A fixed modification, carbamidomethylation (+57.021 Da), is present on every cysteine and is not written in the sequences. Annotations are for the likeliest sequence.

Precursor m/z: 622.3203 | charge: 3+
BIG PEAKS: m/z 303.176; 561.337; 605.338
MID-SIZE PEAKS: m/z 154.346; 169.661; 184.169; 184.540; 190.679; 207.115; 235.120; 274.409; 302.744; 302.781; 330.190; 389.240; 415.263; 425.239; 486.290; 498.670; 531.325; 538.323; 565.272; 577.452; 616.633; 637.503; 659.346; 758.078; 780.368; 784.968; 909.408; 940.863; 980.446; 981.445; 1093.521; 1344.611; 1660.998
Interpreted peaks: {"303.18": "y2 +QR", "565.27": "y4 +FD", "780.37": "y6 +TN", "909.41": "y7 +E", "980.45": "y8 +A", "1093.52": "y9 +I", "659.35": "b6", "207.12": "a2", "616.63": "parent-NH3(3+)", "425.24": "internal-PLVD", "538.32": "internal-PLVDL", "981.45": "y8 iso1"}
Likeliest peptide: FSPLVDLIAETNFDQR (prob. 90%)
Modifications: none | Elemental formula: C84H129N21O27 | Monoisotopic mass: 1863.9367 Da

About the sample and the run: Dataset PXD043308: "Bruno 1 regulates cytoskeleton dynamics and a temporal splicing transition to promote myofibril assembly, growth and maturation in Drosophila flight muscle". Origin (species): Drosophila melanogaster. Cleaved with trypsin. The measurements used Q Exactive HF as the mass spectrometer and HCD for fragmentation.